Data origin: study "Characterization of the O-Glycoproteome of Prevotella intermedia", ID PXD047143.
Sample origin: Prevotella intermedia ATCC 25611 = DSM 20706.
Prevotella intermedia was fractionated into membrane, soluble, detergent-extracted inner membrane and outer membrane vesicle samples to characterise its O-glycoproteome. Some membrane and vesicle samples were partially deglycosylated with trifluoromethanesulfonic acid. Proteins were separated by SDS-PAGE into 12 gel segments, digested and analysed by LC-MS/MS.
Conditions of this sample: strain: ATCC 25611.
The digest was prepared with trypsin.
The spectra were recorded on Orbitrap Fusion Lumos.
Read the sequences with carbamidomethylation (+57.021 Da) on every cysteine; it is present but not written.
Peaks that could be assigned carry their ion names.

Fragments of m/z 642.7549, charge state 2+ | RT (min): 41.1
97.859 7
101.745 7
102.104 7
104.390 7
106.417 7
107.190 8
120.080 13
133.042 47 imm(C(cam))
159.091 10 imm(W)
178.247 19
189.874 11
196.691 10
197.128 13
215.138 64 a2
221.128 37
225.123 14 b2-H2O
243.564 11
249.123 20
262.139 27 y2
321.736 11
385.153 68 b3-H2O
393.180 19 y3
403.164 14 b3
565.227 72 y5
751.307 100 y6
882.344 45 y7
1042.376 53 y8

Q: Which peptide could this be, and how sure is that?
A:
1. ELCMWGDMDK: 0.99